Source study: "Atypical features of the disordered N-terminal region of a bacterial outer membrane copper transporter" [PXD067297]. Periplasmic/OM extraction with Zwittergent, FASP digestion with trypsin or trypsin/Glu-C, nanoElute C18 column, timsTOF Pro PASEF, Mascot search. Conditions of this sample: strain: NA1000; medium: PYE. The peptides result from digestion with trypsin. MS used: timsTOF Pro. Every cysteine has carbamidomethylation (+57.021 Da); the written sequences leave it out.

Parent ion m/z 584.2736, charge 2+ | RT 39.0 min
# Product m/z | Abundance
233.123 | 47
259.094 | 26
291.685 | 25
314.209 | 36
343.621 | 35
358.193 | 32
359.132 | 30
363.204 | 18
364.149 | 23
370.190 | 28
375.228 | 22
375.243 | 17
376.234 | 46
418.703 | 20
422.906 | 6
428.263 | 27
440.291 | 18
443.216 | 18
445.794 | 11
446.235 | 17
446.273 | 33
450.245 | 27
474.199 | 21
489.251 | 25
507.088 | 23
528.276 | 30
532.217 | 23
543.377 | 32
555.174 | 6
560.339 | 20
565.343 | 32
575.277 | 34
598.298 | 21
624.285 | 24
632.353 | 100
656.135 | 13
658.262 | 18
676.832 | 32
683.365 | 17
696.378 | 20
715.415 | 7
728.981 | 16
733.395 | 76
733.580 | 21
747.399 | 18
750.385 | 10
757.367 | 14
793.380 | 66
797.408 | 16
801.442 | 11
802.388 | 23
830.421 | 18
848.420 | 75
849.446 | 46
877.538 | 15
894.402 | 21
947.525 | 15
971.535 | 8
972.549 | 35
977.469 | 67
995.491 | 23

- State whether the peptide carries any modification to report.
  None.

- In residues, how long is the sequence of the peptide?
  Number of residues: 10.

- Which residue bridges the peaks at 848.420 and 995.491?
  The distance between the peaks is 147.071, which fits the residue mass of phenylalanine (F), 147.068.

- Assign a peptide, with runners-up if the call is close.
  GDFDTWASLR
Assignment confidence: 99%

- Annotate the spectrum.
  y6-H2O(2+) 358.193 | internal FDT 364.149 | y3 375.228 | y4-H2O 428.263 | y4 446.273 | internal DTWA 474.199 | y8-H2O(2+) 489.251 | p-H2O(2+) 575.277 | y5 632.353 | y6 733.395 | y7-H2O 830.421 | y7 848.420 | y8-H2O 977.469 | y8 995.491